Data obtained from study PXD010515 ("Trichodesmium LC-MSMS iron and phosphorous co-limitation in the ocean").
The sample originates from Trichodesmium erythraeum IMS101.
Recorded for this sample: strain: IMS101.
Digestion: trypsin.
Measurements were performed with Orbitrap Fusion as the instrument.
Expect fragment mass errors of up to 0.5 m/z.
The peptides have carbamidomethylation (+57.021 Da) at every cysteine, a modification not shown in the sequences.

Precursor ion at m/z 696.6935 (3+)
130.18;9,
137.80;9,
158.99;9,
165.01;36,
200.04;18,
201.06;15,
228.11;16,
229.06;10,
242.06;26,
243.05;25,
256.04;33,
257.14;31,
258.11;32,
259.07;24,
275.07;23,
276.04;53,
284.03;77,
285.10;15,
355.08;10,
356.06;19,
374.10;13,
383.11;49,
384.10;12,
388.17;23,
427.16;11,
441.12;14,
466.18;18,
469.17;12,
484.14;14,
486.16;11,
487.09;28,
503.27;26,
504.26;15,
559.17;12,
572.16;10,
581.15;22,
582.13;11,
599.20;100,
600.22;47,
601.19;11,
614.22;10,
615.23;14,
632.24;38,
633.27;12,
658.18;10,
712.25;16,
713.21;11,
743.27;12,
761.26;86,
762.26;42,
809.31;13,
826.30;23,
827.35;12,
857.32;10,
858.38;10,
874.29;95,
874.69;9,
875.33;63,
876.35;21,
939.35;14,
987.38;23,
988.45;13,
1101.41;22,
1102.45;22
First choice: FQPWVTDINILEEDIQK, high, 99%
PTMs: none
Formula: C96H146N22O30
Monoisotopic mass: 2087.0575 Da
Precursor error: +0.5 ppm
Explained intensity: 38%
Bonds covered: 8 of 16
From protein: Protein translocase subunit SecA (secA, Q10VW7)
Protein's organism: Trichodesmium erythraeum
Ion assignments: y2 (275.07) | y3 (388.17) | y4 (503.27) | y5 (632.24) | y6 (761.26) | b2 (276.04) | b4 (559.17) | b5 (658.18) | y4-NH3 (486.16) | y5-H2O (614.22) | y5-NH3 (615.23) | y6-H2O (743.27) | b3-H2O (355.08) | b3-NH3 (356.06) | b2-H2O or y2-NH3 (258.11) | b7-NH3 or y7-NH3 (857.32) | b7 or y7 (874.29) | b8 or y8 (987.38) | b9 or y9 (1101.41) | imm W (158.99) | y5 13C (633.27) | y6 13C (762.26)